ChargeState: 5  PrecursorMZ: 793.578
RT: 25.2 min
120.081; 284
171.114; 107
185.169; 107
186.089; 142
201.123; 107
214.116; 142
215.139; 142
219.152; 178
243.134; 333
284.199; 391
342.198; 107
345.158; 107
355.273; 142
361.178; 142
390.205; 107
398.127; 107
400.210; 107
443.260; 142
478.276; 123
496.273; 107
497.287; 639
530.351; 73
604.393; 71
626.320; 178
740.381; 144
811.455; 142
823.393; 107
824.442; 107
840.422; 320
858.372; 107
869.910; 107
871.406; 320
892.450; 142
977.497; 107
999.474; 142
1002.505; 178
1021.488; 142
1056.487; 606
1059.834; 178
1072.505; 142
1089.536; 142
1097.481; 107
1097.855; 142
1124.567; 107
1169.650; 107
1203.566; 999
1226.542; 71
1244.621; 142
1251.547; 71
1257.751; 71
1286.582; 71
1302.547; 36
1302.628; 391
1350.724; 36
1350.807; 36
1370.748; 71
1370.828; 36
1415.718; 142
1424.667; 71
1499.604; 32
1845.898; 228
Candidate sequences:
- ELFVNANDGSNEGIYHETKPYFSVQFHPESTPGPR: 60%
Labelled peaks:
840.42 → y8
977.50 → y9
1124.57 → y10
1845.90 → y16
243.13 → b2
390.21 → b3
823.39 → y8-17
215.14 → a2
120.08 → immonium F

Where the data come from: The digesting enzyme was trypsin. The measurements were made on TripleTOF 6600+.